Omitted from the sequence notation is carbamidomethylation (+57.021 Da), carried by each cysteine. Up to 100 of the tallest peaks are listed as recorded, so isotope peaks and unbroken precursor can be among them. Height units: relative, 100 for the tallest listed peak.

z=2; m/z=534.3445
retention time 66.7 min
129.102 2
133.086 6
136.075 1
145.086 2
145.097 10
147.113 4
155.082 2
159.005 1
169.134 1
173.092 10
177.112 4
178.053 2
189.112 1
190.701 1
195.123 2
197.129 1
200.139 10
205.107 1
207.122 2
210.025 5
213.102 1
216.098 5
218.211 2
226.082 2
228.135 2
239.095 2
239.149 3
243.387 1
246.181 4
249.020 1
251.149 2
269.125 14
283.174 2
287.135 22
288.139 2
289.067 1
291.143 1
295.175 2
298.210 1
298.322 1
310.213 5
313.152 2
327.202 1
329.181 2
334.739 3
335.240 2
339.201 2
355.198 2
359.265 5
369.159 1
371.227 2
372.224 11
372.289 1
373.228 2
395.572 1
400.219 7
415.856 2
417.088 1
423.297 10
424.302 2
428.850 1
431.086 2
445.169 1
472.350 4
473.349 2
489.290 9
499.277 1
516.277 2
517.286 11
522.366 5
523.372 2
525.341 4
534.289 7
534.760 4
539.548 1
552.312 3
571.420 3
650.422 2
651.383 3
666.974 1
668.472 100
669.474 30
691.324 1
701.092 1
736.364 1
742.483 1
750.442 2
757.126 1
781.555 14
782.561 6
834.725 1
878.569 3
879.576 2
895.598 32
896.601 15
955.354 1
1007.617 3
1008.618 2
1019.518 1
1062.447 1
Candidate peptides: {"ATNLPVLLVK": "99%"}
Mods: none; Cleavages seen: 8 of 9; Source protein: Universal stress protein family (cbdbA625, A0A916NZ37); Protein positions: 118-127; Order not fixed by the main ion series: A1-T2
Peak annotations:
- y1-18, 129.102
- a2, 145.097
- y1, 147.113
- b2-18, 155.082
- int PV-28, 169.134
- b2, 173.092
- int PV, 197.129
- int NL-28, 200.139
- int TN, 216.098
- int NL, 228.135
- y2, 246.181
- b3-18, 269.125
- b3, 287.135
- b3 13C, 288.139
- int LPV, 310.213
- int TNL, 329.181
- y6^2, 334.739
- y6^2 13C, 335.240
- y3, 359.265
- a4, 372.224
- a4 13C, 373.228
- b4, 400.219
- int LPVL, 423.297
- int LPVL 13C, 424.302
- y4, 472.350
- y4 13C, 473.349
- int PVLLV, 522.366
- int PVLLV 13C, 523.372
- parent-18^2, 525.341
- y5, 571.420
- y6, 668.472
- y6 13C, 669.474
- y7, 781.555
- y7 13C, 782.561
- y8-17, 878.569
- y8-17 13C, 879.576
- y8, 895.598
- y8 13C, 896.601

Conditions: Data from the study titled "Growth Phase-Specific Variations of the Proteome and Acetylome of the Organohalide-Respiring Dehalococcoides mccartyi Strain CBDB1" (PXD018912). The sample under study is from Dehalococcoides mccartyi CBDB1. Conditions of this sample: strain: CBDB1; material: cells; medium: carbonate-buffered synthetic medium with acetate, hydrogen and 1,2,3-trichlorobenzene. Cleaved with trypsin.